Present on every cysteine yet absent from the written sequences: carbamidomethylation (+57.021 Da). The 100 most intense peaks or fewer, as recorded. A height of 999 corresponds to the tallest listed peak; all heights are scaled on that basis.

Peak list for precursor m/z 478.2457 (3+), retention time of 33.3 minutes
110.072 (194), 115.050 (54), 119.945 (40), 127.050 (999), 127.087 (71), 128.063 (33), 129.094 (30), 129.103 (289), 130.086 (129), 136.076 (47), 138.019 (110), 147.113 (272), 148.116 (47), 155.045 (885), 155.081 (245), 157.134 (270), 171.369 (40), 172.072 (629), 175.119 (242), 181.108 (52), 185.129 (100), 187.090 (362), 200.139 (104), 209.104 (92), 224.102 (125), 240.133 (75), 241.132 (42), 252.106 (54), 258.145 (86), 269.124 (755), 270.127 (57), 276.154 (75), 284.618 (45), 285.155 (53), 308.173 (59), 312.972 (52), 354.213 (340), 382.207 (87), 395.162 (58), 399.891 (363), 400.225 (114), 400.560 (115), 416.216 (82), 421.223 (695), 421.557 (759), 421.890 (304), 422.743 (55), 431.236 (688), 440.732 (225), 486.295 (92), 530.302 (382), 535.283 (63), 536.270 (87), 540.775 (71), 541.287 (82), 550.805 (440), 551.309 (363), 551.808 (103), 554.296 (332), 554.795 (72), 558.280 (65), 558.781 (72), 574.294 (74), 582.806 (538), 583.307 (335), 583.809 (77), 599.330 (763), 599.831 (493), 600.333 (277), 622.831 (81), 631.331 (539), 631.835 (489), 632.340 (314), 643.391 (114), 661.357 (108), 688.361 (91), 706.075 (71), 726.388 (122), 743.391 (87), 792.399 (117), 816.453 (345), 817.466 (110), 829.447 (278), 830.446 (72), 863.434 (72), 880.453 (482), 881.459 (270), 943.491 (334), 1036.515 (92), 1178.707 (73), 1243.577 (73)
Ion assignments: y1 +K = 147.11, y2 +E = 276.15, y4 +LM(ox) = 536.27, y7 +TSR = 880.45, y7^2 = 440.73, y9^2 +NI = 554.30, y10^2 +G = 582.81, y11^2 +P = 631.33, y11^3 = 421.22, y12^2 +N = 688.36, b2 +GN = 172.07, b3 +P = 269.12, y1-H2O = 129.10, y1-NH3 = 130.09, y2-H2O = 258.15, y7-CH4SO = 816.45, y7-NH3 = 863.43, y10-CH4SO^2 = 550.81, y10-NH3^2 = 574.29, y11-CH4SO^2 = 599.33, b2-NH3 = 155.05, a3 = 241.13, internal-GNI = 285.16, internal-PGNI = 382.21, internal-NITS = 416.22, y1 iso1 = 148.12, b3 iso1 = 270.13, y11^3 iso1 = 421.56, y11^3 iso2 = 421.89, y10-CH4SO^2 iso1 = 551.31, y10-CH4SO^2 iso2 = 551.81, y9^2 iso1 = 554.80, y10^2 iso1 = 583.31, y10^2 iso2 = 583.81, y11-CH4SO^2 iso1 = 599.83, y11-CH4SO^2 iso2 = 600.33, y11^2 iso1 = 631.84, y11^2 iso2 = 632.34, y7 iso1 = 881.46
Rank 1: GNPGNITSRLM(ox)EK
Confidence: 99%
Modifications: oxidation on M11 | Error: +0.9 ppm | Explained intensity: 61% | Cleavages seen: 8 of 12 | Protein match: 3-ketoacyl-CoA thiolase, peroxisomal (ACAA1, P09110) | Residues: 159-171 | Neutral mass: 1431.715 Da | Order taken from the database: N5-I6, T7-R9, L10-M11

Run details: The sample was prepared from Homo sapiens. Proteolysis was carried out with trypsin. Frag. method: HCD.